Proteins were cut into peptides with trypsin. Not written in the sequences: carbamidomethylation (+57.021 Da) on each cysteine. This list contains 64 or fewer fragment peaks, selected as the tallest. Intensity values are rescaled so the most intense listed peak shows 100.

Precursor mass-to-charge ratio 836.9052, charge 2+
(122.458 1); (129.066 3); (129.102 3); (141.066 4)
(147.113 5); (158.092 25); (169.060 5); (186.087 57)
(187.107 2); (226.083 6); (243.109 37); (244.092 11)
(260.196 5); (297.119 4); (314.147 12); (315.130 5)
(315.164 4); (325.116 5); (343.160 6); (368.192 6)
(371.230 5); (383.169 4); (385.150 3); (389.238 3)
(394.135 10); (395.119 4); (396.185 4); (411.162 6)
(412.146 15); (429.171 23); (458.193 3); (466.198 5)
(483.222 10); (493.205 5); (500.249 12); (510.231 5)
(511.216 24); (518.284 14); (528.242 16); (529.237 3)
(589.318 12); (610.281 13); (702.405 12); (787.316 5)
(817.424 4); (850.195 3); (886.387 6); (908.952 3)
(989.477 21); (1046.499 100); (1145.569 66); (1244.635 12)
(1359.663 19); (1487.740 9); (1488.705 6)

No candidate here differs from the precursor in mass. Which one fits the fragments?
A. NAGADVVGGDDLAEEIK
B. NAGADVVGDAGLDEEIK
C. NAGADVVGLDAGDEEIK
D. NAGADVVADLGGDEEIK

Choice A (NAGADVVGGDDLAEEIK).

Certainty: 99%
Assignments:
ion	m/z
AG internal	129.066
y1-H2O	129.102
y1	147.113
a2	158.092
b2-NH3	169.060
b2	186.087
b3-NH3	226.083
b3	243.109
GAD internal	244.092
y2	260.196
b4-NH3	297.119
b4	314.147
AGAD internal	315.130
GADV internal	343.160
y3-H2O	371.230
y3	389.238
b5-H2O	411.162
b5-NH3	412.146
b5	429.171
a6	500.249
b6-H2O	510.231
b6-NH3	511.216
y4	518.284
b6	528.242
y5	589.318
b7-NH3	610.281
y6	702.405
y7	817.424
y9	989.477
y10	1046.499
y11	1145.569
y12	1244.635
y13	1359.663